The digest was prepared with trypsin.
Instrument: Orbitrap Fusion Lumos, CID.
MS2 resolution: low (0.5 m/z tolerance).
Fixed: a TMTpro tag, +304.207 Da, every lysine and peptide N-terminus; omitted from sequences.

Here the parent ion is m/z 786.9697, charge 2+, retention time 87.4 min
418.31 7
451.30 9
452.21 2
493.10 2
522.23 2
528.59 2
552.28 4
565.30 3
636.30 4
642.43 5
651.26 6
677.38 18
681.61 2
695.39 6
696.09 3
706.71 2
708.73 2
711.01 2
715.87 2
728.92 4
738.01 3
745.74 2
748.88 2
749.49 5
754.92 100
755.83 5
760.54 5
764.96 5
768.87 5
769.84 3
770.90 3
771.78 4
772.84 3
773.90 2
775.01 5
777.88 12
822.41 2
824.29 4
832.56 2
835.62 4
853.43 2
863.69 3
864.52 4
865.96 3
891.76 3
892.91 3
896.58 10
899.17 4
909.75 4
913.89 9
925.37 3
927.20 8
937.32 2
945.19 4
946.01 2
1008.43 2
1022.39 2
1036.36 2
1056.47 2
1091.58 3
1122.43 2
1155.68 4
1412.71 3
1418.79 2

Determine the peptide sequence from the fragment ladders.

Taking the precursor at m/z 786.9697 with its charge of 2+, we get a neutral mass of 1571.925 Da.

y ions: C-terminus first, starting mass water plus a proton (19.018):
y1 451.30: +432.28 = K(+304.21)
y3 677.38: +226.08 = a gap (could be E + P, or L/I + L/I, in either order)
y? 1155.68: +478.30 = an open gap
Final y -> MH+: 417.25 = L/I with the terminal +304.21

From a start of one proton (1.007), the b ions read from the N-terminal end:
b1 418.31: +417.30 = L/I with the terminal +304.21
b2 565.30: +146.99 = F
b3 636.30: +71.00 = A
b4 749.49: +113.19 = L/I
b5 896.58: +147.09 = a gap consistent with F, or M(+15.99)
Taking water and the last b ion from MH+ leaves 658.34 = an open gap

The steps fix LFAL(147.09 Da)(226.08 Da)K, where a mass stands for residues that they leave open. Mass does not tell L from I, so L stands for either.

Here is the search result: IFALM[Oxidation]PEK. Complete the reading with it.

The gap of 147.09 is M[Oxidation], calculated 147.035.
The gap of 226.08 is PE, calculated 226.095.
Peptide mass: 1571.924 Da (calculated).

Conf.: 99%
Fragment annotation: 677.38 y3 | 777.88 parent-H2O++ | 896.58 b5 | 451.30 y1 | 418.31 b1 | 749.49 b4 | 1155.68 y7 | 636.30 b3 | 565.30 b2 | 452.21 y1 M+1